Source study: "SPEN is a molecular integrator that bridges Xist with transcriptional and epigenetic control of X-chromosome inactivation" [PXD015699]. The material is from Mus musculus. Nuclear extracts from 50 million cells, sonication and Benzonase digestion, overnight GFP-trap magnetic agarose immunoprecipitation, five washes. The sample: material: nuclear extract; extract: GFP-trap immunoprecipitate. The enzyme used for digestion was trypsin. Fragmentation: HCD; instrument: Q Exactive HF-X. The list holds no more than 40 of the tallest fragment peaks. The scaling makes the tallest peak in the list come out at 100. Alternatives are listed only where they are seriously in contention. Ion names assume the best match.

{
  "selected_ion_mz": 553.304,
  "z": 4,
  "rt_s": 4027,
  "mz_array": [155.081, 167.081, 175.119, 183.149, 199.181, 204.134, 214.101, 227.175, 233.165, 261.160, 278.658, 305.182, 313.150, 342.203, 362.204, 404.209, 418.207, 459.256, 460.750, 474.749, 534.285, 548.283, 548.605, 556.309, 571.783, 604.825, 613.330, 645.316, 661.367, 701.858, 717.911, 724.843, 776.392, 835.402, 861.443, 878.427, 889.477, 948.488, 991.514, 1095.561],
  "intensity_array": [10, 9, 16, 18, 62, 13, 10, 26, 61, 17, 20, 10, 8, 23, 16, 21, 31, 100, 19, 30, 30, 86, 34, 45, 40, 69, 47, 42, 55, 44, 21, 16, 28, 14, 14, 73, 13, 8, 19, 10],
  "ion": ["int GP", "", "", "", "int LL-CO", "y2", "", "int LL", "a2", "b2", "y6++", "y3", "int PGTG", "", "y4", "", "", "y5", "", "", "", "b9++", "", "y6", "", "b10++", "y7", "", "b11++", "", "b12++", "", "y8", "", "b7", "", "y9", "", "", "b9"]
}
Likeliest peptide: FISEDRLPHLLLYGPPGTGK, 0.99
Mods: none
Chemical formula: C103H160N26O28
Calculated mass: 2209.1895 Da
Bond coverage: 12 of 19
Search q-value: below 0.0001
Organism: Mus musculus
Measured neutral mass: 2209.187 Da